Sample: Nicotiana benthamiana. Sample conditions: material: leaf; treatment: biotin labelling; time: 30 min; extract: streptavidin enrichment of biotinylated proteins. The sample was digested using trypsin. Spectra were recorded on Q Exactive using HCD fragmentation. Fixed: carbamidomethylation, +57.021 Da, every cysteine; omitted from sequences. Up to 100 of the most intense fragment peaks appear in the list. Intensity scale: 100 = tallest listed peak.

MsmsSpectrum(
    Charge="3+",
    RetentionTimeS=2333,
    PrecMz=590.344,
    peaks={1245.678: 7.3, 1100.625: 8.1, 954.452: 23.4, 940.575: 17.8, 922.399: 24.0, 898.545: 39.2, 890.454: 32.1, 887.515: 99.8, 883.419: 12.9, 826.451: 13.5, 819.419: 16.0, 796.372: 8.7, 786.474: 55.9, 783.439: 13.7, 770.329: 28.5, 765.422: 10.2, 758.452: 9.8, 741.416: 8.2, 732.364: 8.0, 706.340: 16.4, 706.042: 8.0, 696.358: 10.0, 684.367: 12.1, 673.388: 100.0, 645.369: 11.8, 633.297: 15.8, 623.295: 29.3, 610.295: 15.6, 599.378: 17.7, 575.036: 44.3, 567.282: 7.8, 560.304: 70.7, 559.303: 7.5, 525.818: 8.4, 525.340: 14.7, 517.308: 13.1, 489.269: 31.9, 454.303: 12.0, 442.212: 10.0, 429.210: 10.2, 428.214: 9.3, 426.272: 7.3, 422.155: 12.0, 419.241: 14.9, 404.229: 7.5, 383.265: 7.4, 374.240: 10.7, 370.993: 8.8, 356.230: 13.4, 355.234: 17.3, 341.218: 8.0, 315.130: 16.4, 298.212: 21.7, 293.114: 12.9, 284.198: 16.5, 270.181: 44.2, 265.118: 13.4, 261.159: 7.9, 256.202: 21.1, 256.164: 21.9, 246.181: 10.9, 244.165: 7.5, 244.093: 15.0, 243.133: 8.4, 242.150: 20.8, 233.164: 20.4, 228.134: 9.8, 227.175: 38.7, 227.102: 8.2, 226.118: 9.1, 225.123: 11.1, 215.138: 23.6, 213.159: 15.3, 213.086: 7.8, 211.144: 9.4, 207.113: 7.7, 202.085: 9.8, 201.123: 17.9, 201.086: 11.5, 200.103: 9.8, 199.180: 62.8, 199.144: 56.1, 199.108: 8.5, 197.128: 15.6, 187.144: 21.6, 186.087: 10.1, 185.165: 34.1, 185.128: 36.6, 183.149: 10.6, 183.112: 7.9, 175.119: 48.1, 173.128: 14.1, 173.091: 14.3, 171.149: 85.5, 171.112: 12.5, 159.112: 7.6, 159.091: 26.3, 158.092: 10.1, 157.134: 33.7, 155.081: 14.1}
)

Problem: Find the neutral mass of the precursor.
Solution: Computed: 1768.010 Da. Method: (m/z − 1.00728) × 3.

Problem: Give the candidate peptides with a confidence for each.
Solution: VVALAAGSNVTLLADQVK
Match confidence: 99%

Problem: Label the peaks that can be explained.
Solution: 246.181 -> y2 +VK; 374.240 -> y3 +Q; 489.269 -> y4 +D; 560.304 -> y5 +A; 673.388 -> y6 +L; 786.474 -> y7 +L; 887.515 -> y8 +T; 1100.625 -> y10 +NV; 199.144 -> b2 +VV; 270.181 -> b3 +A; 383.265 -> b4 +L; 454.303 -> b5 +A; 525.340 -> b6 +A; 783.439 -> b9 +GSN; 356.230 -> y3-H2O; 741.416 -> y15-H2O^2; 765.422 -> b9-H2O; 171.149 -> a2; 200.103 -> int. AAG; 256.164 -> int. ALA; 284.198 -> int. VAL; 298.212 -> int. LLA; 315.130 -> int. ADQ; 355.234 -> int. VALA; 428.214 -> int. LADQ

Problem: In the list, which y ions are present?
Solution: y2, y3, y4, y5, y6, y7, y8 and y10.

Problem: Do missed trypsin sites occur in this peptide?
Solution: Missed sites: 0.

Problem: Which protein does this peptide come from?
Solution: 1-deoxy-D-xylulose-5-phosphate reductoisomerase (LOC104224492, A0A1U7W774, Nicotiana sylvestris), residues 105 to 122 (other genes whose proteins hold it: 3).